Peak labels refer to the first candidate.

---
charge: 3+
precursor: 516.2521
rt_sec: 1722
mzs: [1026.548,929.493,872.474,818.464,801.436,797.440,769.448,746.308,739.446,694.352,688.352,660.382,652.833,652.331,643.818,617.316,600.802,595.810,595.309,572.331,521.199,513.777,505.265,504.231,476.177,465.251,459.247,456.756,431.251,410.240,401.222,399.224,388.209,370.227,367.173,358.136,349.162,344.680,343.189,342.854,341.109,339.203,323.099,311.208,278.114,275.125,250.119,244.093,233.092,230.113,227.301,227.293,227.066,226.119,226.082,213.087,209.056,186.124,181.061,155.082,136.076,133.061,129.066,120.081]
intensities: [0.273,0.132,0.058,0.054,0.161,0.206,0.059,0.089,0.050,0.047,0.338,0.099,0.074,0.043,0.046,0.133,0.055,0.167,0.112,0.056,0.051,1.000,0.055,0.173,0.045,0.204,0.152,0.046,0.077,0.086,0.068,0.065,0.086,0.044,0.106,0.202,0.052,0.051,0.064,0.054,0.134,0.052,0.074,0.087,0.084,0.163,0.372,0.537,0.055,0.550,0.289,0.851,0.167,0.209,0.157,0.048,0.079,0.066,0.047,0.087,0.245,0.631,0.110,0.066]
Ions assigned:
- y10²⁺, 513.777
- y1, 133.061
- y2, 230.113
- b2, 244.093
- internal NY-CO, 250.119
- y6, 688.352
- y10, 1026.548
- Imm-Y, 136.076
- internal PGA, 226.119
- y9²⁺, 465.251
- b3, 358.136
- y4, 504.231
- b2-NH3, 227.066
- internal HH, 275.125
- y7, 801.436
- b2-H2O, 226.082
- internal AIHH, 459.247
- b3-NH3, 341.109
- y5, 617.316
- y9, 929.493
- y11²⁺, 595.309
- internal GA, 129.066
- y3, 367.173
- b7, 746.308
- internal PG, 155.082
- internal IHH, 388.209
- internal PGAIA, 410.240
- internal NY, 278.114
- y7²⁺, 401.222
- y8, 872.474
- y10-NH3²⁺, 505.265
- internal PGAI, 339.203
- y3-H2O, 349.162
- b4, 521.199
- y6²⁺, 344.680
- y2-NH3, 213.087
- y12-NH3²⁺, 643.818
- y12²⁺, 652.331
Likeliest peptide: DQNYPGAIAIHHPN [near certain]
Modifications: none
Mass error: +1.3 ppm
Intensity explained: 72%
Cleavages seen: 12 of 13
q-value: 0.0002
Protein match: Protease 1 (P15636)
Protein positions: 343-356
Protein's organism: Achromobacter lyticus
Measured neutral mass: 1545.734 Da

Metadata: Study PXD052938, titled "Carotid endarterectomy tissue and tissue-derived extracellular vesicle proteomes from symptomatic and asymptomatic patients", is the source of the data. This sample is of Homo sapiens origin. Cleavage enzyme: trypsin. Tandem mass spectra were obtained on Orbitrap Exploris 480 by means of HCD fragmentation.